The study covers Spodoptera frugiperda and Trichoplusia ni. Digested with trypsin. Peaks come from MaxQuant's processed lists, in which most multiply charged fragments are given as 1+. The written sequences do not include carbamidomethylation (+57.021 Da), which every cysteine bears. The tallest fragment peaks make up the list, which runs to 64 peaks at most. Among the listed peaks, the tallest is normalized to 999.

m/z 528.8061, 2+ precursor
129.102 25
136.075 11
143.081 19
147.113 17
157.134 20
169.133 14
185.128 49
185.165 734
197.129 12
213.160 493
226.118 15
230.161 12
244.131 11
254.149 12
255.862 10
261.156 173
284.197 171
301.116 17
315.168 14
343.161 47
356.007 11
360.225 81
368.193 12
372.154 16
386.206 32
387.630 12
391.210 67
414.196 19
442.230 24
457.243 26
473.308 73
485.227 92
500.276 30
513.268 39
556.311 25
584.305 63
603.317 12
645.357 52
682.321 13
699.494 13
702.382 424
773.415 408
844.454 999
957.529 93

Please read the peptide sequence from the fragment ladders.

For precursor m/z 528.8061 and charge 2+: neutral mass 1055.598 Da.

The y-ion series, read from the C-terminus, with a start of 19.018 (water plus a proton):
y1 147.113: +128.095 = K
y2 261.156: +114.043 = N
y3 360.225: +99.069 = V
y4 473.308: +113.083 = L/I
y6 645.357: +172.049 = a gap that may be D + G (this step gives no order)
y7 702.382: +57.025 = G
y8 773.415: +71.033 = A
y9 844.454: +71.039 = A
y10 957.529: +113.075 = L/I
Whole peptide (MH+) minus the last y ion: 99.08 = V

Series: b; read from: N-terminus; start: a proton (1.007):
b2 213.160: +212.153 = a gap that may be L/I + V (this step gives no order)
b3 284.197: +71.037 = A
b 584.305: +300.108 = a gap that may be H + Y, or N + W (this step gives no order)

Combined: VLAAG[172.049 Da]LVNK. These steps give only the mass of each gap. Mass does not tell L from I, so L stands for either.

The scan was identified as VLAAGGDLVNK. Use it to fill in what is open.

GD weighs 172.048, for the gap of 172.049.
Peptide mass: 1055.598 Da (calculated).

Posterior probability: 99%
Labelled peaks: 147.113 y1, 261.156 y2, 360.225 y3, 473.308 y4, 645.357 y6, 702.382 y7, 773.415 y8, 844.454 y9, 957.529 y10, 213.160 b2, 284.197 b3, 584.305 b7, 129.102 y1-H2O, 244.131 y2-NH3, 185.165 a2, 556.311 a7, 143.081 int. AA, 157.134 int. LA-CO, 185.128 int. LA, 301.116 int. AGGD, 343.161 int. GGDL, 442.230 int. DLVN